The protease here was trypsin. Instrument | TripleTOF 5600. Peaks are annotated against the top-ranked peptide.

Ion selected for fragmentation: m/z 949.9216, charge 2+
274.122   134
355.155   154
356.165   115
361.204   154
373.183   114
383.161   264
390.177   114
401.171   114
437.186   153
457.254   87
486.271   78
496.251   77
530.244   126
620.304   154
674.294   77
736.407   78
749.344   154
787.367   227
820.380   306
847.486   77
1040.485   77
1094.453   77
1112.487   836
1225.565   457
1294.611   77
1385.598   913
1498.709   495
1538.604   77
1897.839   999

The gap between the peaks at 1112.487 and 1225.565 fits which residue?
The spacing comes out at 113.078. That corresponds to leucine or isoleucine (L/I), residue mass 113.084.

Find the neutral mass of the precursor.
The expression (m/z − 1.00728) × 2 evaluates to 1897.829 Da.

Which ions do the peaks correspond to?
1385.60 is y10, 1112.49 is y8, 1498.71 is y11, 1225.57 is y9, 820.38 is y6, 383.16 is b4-18, 787.37 is b7, 361.20 is y2, 620.30 is y4, 749.34 is y5, 437.19 is int C[+57.0215]IY, 274.12 is int LC[+57.0215], 401.17 is b4, 496.25 is b5-18, 674.29 is b6, 1094.45 is y8-18

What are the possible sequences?
EGDVLC[+57.0215]IYEAEMQWR - 0.99

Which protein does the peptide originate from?
NADH dehydrogenase [ubiquinone] 1 beta subcomplex subunit 10 (Ndufb10, Q9DCS9), residues 79 to 93.

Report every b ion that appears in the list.
b4, b6 and b7.